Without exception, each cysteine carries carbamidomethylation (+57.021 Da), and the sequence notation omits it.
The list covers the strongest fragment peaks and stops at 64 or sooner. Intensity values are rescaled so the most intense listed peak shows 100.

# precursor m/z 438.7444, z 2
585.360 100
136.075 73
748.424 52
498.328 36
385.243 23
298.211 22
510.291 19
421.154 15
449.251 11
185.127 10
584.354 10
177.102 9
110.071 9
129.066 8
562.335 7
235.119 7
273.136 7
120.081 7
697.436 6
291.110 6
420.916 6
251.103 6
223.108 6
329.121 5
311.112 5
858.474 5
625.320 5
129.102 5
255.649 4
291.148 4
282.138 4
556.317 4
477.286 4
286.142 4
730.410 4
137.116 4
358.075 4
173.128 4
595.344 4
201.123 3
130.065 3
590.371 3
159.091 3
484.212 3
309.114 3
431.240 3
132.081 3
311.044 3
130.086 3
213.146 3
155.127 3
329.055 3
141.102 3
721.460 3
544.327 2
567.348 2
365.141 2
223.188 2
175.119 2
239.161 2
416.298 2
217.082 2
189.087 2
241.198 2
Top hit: GAYSLSIR[Label:13C(6)15N(4)] [0.99]
Elemental formula: C32[13C]6H63N7[15N]4O12
Calculated monoisotopic mass: 875.4740 Da
Error: +0.2 ppm
Intensity explained: 59%
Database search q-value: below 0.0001
Residues the ladder does not order: G1-A2
Explained peaks: 185.127 (y(1)), 298.211 (y(2)), 385.243 (y(3)), 498.328 (y(4)), 585.360 (y(5)), 748.424 (y(6)), 129.066 (b(2)), 567.348 (y(5)-H2O), 730.410 (y(6)-H2O), 173.128 (internal SL-CO), 201.123 (internal SL), 223.108 (internal YS-CO), 251.103 (internal YS), 136.075 (Y immonium)

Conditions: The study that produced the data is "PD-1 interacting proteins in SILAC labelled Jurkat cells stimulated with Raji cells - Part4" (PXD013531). The material is from Homo sapiens. Conditions of this sample: strain: Jurkat T cells with heavy-labelled Raji B cells; material: PD-1-OST affinity-purified complexes from cell lysate; extract: Strep-Tactin affinity purification. Digestion of the proteins employed trypsin. These spectra were measured on Orbitrap Fusion Lumos. Where isotope peaks gave a fragment's charge, it was converted to its singly charged m/z.